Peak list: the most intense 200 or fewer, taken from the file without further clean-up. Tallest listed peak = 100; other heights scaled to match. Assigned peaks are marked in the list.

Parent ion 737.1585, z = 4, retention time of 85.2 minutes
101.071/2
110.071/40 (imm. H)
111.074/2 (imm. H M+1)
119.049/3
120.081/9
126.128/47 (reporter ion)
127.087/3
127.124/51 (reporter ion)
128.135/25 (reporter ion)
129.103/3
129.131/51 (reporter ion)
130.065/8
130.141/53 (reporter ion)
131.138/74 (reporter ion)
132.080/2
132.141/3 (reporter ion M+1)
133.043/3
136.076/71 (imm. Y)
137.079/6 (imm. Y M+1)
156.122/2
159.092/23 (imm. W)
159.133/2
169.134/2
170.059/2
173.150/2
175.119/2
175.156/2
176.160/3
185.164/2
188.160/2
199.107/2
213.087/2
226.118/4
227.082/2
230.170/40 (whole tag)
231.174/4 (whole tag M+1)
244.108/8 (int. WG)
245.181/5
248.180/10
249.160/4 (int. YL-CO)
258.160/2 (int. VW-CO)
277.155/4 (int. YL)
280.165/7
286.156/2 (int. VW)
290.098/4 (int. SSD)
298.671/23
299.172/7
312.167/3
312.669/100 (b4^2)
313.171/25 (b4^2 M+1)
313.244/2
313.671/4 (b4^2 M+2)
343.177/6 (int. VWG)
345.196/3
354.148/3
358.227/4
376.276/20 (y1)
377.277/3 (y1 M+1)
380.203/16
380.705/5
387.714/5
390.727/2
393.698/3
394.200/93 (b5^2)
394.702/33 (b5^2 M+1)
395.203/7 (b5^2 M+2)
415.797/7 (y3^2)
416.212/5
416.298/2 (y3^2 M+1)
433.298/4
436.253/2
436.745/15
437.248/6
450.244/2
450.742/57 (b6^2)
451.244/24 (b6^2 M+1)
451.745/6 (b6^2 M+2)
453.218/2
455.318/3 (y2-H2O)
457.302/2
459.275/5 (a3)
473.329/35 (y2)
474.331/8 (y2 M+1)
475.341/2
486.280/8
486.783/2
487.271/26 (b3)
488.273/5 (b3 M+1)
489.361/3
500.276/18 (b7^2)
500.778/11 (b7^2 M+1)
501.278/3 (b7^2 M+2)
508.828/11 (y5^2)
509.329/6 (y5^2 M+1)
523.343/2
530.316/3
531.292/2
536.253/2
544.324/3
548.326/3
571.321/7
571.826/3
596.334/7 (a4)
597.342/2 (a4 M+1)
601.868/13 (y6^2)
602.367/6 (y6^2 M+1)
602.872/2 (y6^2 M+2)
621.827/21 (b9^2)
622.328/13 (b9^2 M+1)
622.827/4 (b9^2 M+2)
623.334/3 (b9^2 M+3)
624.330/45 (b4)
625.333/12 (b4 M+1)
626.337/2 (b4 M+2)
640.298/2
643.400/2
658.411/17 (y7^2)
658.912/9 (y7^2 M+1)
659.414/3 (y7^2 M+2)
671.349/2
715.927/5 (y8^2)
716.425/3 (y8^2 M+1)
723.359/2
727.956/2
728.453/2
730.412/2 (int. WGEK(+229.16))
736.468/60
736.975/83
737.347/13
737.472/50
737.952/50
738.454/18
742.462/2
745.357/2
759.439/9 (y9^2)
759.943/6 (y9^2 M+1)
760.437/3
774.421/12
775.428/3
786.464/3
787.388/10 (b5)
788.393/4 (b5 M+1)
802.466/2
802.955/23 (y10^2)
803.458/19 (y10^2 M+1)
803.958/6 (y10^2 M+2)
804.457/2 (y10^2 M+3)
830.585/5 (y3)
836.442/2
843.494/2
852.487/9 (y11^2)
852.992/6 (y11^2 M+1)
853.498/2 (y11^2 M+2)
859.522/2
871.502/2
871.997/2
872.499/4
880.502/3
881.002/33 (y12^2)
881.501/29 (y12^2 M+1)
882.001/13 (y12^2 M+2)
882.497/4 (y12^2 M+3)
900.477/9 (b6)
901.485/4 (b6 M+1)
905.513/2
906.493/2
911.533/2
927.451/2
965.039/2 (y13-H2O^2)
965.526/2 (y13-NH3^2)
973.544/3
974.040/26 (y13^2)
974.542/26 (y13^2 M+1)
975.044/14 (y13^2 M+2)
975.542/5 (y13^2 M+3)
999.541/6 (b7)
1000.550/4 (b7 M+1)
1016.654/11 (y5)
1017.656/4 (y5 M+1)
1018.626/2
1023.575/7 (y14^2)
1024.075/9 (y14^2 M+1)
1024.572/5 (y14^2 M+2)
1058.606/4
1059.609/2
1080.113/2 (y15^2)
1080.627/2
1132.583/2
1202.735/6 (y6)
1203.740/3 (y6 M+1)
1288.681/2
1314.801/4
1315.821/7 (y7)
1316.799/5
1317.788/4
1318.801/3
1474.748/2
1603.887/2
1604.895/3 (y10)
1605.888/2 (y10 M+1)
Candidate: (+229.16)-EGAHYLVWGVSSDLWGEK(+229.16)PK(+229.16), 99%
Modified residues: a TMT 6/10/11-plex tag on the N-terminus, a TMT 6/10/11-plex tag on K18 and a TMT 6/10/11-plex tag on K20; Elemental formula: C129[13C]12H212N29[15N]3O36; Theoretical neutral mass: 2944.6056 Da; Mass error: -0.2 ppm; Protein: Complement C3 (C3, Q2UVX4); Residues: 1596-1615; Species: Bos taurus; Observed mass: 2944.605 Da; Stretches of unproven order: E1-A3, G16-E17

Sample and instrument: The sample was sourced from Bos taurus. Sample conditions: material: serum; time: 12-24 h after calving; mixed groups: retained placenta and physiologic puerperium samples plus pooled internal standard. For digestion, trypsin was used. Acquired on Q Exactive.